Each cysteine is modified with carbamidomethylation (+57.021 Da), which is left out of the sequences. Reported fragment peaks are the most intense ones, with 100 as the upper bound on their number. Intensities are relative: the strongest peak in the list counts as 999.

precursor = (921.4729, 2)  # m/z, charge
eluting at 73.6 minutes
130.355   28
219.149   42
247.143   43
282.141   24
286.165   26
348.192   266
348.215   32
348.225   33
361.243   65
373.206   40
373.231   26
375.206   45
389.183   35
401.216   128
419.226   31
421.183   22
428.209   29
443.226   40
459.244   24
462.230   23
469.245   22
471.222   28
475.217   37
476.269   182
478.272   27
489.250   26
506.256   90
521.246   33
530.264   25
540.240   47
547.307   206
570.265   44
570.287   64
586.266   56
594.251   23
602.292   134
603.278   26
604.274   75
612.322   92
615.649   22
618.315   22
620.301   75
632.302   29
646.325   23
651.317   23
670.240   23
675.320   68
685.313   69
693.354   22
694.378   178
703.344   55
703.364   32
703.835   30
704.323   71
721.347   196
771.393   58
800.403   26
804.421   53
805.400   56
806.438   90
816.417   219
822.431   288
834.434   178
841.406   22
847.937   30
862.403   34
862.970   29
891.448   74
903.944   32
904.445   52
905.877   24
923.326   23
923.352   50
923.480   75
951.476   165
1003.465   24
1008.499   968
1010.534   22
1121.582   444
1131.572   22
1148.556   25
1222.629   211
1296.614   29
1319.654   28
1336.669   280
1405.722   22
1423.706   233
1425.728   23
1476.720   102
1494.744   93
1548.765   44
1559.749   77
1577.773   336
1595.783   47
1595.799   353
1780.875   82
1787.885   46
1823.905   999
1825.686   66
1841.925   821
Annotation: y3 +LTK 361.24; y4 +D 476.27; y5 +A 547.31; y6 +F 694.38; y7 +Q 822.43; y8 +E 951.48; y9 +G 1008.50; y10 +L 1121.58; y11 +T 1222.63; y12 +N 1336.67; y13 +S 1423.71; y14 +A 1494.74; y15 +T 1595.80; y16(2+) +V 847.94; b2 +FV 247.14; b3 +T 348.19; b4 +A 419.23; b5 +S 506.26; b6 +N 620.30; b7 +T 721.35; b8 +L 834.43; b9 +G 891.45; b11 +EQ 1148.56; y4-NH3 459.24; y7-H2O 804.42; y7-NH3 805.40; y12-NH3 1319.65; y13-NH3(2+) 703.84; y14-H2O 1476.72; b4-H2O 401.22; b6-H2O 602.29; b6-NH3 603.28; b7-H2O 703.34; b7-NH3 704.32; b8-H2O 816.42; b10-NH3 1003.47; a2 219.15; a7 693.35; a8 806.44; p 1841.93
Rank 1: FVTASNTLGEQFADLTK [secure, 99%]
Modified residues: none
Formula: C82H128N20O28
Theoretical neutral mass: 1840.9207 Da
Matched intensity: 65%
Backbone bonds with an ion: 14 of 16
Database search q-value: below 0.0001
Precursor neutral mass: 1840.931 Da
Order not shown by the fragments: L15-K17

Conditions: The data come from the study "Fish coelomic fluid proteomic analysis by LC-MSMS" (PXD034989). The digesting enzyme was trypsin. Run on timsTOF Pro.